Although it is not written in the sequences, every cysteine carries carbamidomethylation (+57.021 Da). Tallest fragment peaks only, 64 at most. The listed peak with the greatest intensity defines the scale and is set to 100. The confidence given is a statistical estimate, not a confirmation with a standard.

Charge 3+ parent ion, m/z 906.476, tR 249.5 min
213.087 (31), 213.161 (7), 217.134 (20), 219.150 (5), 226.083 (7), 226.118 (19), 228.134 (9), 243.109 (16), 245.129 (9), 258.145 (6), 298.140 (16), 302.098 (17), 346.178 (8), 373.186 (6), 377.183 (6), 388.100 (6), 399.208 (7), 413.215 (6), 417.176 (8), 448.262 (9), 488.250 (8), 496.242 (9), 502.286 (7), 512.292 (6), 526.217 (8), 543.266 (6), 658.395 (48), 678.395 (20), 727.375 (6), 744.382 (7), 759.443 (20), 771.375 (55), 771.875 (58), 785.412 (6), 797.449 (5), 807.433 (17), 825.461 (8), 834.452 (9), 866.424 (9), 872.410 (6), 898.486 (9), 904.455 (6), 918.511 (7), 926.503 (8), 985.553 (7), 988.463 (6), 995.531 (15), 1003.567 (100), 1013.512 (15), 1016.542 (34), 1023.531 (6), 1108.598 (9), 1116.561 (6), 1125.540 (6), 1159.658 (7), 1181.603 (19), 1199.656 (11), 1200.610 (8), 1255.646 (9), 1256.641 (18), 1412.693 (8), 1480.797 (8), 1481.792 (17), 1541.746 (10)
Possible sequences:
1. LVSQLHFTSWPDFGVPFTPIGMLK (prob. 90%)
Molecular formula: C131H193N29O32S
Explained intensity: 49%
Bonds covered: 9 of 23
Protein match: Receptor-type tyrosine-protein phosphatase epsilon (PTPRE, P23469)
Location: 292-315
Species: Homo sapiens
Explained peaks: 1003.57 y9, 771.88 b13-NH3++ iso1, 771.38 b13-NH3++, 658.40 y6, 678.40 b6, 759.44 y7, 1181.60 b10-H2O, 995.53 b9-H2O, 1541.75 b13-NH3, 448.26 y4, 926.50 b8, 1200.61 y21-H2O++, 346.18 internal PFT, 417.18 internal PDFG, 825.46 b7, 213.16 b2, 985.55 y9-H2O, 1159.66 y11, 399.21 internal PIGM, 502.29 y9++, 512.29 internal PIGML

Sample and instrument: This sample is of Homo sapiens origin. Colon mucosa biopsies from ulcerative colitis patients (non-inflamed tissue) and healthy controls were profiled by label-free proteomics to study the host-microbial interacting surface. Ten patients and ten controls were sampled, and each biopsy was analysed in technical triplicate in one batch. Experimental condition: material: colon mucosa biopsy (sigmoid); clinical group: ulcerative colitis (non-inflamed tissue); method: nanoLC C18, Q Exactive Plus, positive DDA, label-free. Protease used: trypsin. The fragments were produced by HCD.